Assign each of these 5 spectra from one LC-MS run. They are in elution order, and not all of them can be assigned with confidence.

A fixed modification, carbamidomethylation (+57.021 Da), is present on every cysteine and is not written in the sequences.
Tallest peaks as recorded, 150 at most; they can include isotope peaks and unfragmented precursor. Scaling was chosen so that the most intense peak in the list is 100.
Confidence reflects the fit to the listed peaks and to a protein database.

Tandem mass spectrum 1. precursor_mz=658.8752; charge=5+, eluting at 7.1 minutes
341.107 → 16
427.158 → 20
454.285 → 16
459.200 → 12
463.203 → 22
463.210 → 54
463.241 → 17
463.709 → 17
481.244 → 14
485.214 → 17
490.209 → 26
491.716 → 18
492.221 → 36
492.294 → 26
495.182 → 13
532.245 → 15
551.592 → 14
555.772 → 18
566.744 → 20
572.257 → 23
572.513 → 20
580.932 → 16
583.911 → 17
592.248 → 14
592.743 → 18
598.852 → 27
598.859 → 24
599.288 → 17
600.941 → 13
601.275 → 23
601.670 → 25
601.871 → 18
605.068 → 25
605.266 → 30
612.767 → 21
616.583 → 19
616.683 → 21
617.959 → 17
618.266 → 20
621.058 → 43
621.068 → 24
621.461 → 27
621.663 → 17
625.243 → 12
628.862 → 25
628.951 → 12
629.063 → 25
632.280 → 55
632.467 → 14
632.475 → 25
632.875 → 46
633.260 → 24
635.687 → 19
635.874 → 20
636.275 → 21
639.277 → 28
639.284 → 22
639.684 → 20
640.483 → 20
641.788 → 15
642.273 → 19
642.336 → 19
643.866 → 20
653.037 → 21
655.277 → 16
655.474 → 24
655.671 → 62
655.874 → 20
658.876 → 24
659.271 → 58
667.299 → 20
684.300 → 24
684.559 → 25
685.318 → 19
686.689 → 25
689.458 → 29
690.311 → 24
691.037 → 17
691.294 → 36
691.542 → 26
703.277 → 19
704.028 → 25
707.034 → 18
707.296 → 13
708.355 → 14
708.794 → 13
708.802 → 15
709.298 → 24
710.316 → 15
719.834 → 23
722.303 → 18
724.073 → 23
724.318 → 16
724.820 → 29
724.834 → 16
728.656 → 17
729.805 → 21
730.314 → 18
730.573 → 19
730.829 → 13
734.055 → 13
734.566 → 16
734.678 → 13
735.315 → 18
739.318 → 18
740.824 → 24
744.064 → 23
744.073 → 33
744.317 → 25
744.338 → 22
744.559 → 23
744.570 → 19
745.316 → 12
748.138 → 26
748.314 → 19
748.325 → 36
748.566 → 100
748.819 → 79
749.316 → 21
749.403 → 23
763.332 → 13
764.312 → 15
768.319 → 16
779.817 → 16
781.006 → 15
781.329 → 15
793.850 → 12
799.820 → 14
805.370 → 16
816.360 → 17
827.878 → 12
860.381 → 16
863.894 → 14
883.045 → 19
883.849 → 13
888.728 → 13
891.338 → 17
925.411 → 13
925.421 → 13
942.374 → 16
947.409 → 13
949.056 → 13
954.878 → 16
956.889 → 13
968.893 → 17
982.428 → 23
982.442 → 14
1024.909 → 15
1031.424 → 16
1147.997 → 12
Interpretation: DGQGT(ph)AGGHGSGGGQRPGGGHGSGGGQGPGDGHGSGGGK (30%) / DGQGTAGGHGS(ph)GGGQRPGGGHGSGGGQGPGDGHGSGGGK (25%) / DGQGTAGGHGSGGGQRPGGGHGS(ph)GGGQGPGDGHGSGGGK (5%)
Too few site-determining ions to place the modification firmly.
Precursor neutral mass: 3289.340 Da
Peak identities (best match): y7 599.288 | y11 925.411 | y11^2+ 463.210 | y12 +G 982.428 | y12^2+ 491.716 | y15^2+ +GGQ 612.767 | y36^5+ 598.852 | y8-NH3 639.284 | y16-H2O^2+ 632.280 | b4-NH3 341.107 | b24-H2O^2+ 1024.909 | precursor-H3PO4^5+ 639.277 | precursor-H2O^5+ 655.277 | precursor-NH3^5+ 655.474 | precursor^5+ 658.876 | y11^2+ iso1 463.709 | precursor-NH3^5+ iso1 655.671 | precursor-NH3^5+ iso2 655.874

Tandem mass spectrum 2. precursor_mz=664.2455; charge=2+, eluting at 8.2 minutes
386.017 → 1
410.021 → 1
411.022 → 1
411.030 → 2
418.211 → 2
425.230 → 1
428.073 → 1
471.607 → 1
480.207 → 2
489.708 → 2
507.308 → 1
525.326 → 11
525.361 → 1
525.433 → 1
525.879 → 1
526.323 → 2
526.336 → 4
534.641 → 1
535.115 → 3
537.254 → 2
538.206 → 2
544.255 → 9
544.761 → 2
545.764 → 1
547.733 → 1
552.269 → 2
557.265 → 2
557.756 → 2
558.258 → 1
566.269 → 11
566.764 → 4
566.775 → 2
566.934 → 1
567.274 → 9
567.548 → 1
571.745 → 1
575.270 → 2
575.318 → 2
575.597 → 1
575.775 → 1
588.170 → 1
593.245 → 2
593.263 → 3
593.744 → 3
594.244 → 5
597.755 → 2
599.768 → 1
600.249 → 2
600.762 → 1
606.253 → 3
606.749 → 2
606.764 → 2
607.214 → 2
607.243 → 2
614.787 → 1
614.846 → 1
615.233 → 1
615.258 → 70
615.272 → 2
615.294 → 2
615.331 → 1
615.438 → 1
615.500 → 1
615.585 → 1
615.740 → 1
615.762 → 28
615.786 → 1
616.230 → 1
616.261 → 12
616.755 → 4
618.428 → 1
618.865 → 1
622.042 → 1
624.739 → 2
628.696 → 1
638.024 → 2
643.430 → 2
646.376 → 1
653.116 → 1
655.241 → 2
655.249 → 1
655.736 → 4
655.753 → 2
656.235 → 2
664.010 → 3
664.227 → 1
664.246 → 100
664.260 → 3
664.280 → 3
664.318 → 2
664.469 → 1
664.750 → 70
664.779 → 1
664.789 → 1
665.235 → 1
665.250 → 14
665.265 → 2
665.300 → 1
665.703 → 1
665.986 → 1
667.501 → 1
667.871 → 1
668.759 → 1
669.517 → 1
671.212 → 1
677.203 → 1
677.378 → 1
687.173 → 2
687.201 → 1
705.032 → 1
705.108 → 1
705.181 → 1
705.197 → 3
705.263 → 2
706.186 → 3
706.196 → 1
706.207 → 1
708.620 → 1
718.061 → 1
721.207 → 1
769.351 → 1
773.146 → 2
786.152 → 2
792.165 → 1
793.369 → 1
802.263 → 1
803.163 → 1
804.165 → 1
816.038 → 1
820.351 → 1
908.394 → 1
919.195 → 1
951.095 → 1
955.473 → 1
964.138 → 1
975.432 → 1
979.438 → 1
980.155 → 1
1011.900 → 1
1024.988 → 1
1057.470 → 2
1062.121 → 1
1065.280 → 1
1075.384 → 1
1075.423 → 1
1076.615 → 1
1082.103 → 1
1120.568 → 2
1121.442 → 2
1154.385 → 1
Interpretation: HDS(ph)DTS(ph)PPRR (85%)
Precursor error: +0.7 ppm; Precursor neutral mass: 1326.476 Da
Peak identities: y4 525.326 | y6 +TS(ph) 793.369 | y7 +D 908.394 | y8 +S(ph) 1075.384 | y8^2+ 538.206 | b4 535.115 | b6 +TS(ph) 803.163 | b6-H3PO4 705.181 | precursor-H3PO4^2+ 615.258 | precursor-H2O^2+ 655.241 | precursor-NH3^2+ 655.736 | precursor^2+ 664.246 | precursor-NH3^2+ iso1 656.235 | b6 iso1 804.165

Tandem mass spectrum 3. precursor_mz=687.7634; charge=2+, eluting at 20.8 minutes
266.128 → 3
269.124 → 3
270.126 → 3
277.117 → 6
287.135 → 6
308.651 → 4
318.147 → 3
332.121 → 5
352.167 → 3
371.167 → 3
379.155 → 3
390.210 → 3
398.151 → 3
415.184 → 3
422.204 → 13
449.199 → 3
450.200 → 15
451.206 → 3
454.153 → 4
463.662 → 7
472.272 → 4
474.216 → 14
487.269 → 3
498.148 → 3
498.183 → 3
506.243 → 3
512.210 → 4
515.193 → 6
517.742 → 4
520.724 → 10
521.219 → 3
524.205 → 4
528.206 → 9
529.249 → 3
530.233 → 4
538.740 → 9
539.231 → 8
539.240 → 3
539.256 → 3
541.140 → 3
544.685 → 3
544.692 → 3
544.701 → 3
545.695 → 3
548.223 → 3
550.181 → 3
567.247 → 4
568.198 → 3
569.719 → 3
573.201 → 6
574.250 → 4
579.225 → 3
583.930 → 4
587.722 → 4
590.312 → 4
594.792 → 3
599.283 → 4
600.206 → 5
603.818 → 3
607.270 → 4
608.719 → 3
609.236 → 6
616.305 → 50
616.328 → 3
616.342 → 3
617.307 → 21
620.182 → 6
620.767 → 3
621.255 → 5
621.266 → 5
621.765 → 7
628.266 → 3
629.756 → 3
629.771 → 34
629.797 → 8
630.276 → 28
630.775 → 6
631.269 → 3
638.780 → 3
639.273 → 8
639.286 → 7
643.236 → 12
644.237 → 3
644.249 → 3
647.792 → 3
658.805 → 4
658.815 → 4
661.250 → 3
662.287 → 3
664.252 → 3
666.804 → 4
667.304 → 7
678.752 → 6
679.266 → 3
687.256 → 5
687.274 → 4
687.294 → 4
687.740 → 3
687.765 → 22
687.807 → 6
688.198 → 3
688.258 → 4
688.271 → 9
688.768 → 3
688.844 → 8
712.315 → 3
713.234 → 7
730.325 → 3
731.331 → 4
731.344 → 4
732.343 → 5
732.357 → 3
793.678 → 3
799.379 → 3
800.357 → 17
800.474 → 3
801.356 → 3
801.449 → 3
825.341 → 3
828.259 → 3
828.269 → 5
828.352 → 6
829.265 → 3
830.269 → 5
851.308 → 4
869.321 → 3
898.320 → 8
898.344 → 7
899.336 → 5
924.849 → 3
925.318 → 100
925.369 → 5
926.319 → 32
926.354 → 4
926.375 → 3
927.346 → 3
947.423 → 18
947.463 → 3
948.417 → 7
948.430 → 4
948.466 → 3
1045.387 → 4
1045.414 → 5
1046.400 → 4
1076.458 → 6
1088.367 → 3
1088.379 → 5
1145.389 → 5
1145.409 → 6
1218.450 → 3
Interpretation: SAAGYPDYY(ph)CK (85%) / SAAGYPDY(ph)YCK (5%)
Too few site-determining ions to place the modification firmly.
Precursor error: +9.0 ppm; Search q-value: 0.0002; Precursor neutral mass: 1373.512 Da
Peak identities (best match): y3 +Y(ph)CK 550.181 | y4 +Y 713.234 | y5 +D 828.259 | y6 +P 925.318 | y7 +Y 1088.379 | y7^2+ 544.692 | y8 +G 1145.409 | y8^2+ 573.201 | y9^2+ +A 608.719 | y10^2+ +A 644.249 | b4 287.135 | b5 +Y 450.200 | b7 +PD 662.287 | b8 +Y 825.341 | y6-H2O^2+ 454.153 | y9-NH3^2+ 600.206 | b4-H2O 269.124 | b6-H2O 529.249 | a5 422.204 | precursor-H3PO4^2+ 638.780 | precursor-H2O^2+ 678.752 | internal GYP 318.147 | b5 iso1 451.206 | y5 iso1 829.265 | y6 iso1 926.319

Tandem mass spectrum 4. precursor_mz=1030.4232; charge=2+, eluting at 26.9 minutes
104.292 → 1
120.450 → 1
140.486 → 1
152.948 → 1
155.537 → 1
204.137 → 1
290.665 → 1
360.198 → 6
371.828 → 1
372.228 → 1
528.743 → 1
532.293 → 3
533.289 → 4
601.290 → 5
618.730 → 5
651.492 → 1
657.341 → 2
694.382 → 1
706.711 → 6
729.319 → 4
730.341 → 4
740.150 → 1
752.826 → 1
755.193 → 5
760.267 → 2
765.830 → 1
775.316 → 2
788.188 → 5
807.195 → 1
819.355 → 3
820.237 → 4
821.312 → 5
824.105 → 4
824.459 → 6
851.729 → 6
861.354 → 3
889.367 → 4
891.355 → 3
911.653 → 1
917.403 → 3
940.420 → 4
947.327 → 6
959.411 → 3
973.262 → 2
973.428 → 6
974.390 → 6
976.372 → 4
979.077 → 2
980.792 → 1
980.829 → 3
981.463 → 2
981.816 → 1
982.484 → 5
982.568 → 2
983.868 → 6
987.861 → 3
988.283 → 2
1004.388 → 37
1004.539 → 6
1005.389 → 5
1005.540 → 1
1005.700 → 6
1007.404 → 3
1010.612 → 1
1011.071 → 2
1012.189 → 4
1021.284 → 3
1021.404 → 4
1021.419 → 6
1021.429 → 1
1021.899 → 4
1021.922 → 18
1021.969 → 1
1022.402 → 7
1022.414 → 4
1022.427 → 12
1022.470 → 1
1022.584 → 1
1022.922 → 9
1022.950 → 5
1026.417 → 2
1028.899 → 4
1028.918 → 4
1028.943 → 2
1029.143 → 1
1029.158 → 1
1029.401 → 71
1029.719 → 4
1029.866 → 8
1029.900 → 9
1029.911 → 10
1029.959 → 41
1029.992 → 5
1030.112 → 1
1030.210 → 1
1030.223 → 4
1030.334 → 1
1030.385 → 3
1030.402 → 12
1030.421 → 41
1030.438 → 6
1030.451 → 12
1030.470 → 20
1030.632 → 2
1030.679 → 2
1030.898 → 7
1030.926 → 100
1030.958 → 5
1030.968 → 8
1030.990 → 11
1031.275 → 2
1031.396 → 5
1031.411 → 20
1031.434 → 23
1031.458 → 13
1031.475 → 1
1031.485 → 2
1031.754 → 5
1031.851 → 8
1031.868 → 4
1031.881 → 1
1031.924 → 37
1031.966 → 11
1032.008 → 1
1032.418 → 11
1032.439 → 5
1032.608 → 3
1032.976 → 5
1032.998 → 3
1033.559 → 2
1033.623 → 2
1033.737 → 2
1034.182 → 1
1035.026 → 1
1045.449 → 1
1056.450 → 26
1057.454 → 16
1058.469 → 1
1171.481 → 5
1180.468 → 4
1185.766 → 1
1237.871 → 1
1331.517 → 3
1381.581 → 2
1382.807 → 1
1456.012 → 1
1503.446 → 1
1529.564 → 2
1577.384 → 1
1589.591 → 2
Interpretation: IDLEEECDPPSY(ph)TAGQR (99%)
Precursor error: +3.7 ppm; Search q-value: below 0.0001; Precursor neutral mass: 2058.832 Da
Peak identities: y3 +GQR 360.198 | y5 +TA 532.293 | y6 +Y(ph) 775.316 | y8 +PS 959.411 | y9 +P 1056.450 | y10 +D 1171.481 | y11 +C 1331.517 | y13 +EE 1589.591 | b6 729.319 | b7 +C 889.367 | b8 +D 1004.388 | b10-H2O 1180.468 | precursor-H2O^2+ 1021.419 | precursor-NH3^2+ 1021.922 | precursor^2+ 1030.421 | b8 iso1 1005.389 | y9 iso1 1057.454

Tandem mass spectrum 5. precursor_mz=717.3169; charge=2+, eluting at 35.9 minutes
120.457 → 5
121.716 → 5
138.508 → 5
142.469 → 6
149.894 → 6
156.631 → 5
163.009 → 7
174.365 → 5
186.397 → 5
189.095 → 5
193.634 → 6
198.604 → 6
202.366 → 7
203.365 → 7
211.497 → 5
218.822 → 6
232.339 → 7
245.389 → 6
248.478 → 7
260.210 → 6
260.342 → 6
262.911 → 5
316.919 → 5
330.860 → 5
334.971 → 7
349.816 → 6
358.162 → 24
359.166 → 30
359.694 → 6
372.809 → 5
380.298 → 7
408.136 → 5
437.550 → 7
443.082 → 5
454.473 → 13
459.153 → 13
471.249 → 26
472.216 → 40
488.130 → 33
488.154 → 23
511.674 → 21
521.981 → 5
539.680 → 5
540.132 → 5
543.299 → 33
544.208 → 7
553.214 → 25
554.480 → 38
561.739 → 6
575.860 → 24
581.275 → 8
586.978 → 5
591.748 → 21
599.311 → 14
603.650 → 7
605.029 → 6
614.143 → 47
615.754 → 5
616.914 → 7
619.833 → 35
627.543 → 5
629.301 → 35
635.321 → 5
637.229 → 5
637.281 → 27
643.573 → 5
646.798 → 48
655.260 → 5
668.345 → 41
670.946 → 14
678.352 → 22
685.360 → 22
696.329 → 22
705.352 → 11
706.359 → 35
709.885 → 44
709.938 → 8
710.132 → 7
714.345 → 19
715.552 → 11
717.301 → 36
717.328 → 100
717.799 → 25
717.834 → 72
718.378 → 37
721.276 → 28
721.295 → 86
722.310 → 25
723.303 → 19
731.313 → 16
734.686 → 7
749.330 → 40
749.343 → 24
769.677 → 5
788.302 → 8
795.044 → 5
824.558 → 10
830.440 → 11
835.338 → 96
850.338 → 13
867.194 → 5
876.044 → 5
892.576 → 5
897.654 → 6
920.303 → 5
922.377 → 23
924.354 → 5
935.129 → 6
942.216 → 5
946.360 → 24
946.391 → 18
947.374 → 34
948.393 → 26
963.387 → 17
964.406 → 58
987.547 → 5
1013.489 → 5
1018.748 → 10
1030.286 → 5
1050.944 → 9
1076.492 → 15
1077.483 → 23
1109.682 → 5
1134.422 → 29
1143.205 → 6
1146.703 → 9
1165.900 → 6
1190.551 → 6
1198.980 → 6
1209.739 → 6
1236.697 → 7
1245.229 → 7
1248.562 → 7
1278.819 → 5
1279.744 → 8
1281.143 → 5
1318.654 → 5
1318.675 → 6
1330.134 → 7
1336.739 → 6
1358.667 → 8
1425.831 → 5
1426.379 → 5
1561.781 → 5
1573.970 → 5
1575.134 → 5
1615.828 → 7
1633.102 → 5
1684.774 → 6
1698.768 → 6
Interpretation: EDLLQNPY(ph)FSK (85%)
Precursor error: -5.8 ppm; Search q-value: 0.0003; Precursor neutral mass: 1432.619 Da
Peak identities: y5 721.295 | y6 +N 835.338 | y7 +Q 963.387 | y8 +L 1076.492 | b3 +EDL 358.162 | b4 +L 471.249 | b5 +Q 599.311 | y7-NH3 946.360 | b6-NH3 696.329 | precursor-H3PO4^2+ 668.345 | precursor^2+ 717.328 | precursor^2+ iso1 717.834

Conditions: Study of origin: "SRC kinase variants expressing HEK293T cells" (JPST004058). organism=Homo sapiens. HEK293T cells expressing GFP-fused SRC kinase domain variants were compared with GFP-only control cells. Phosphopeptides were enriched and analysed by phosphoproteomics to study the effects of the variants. The sample was digested using trypsin.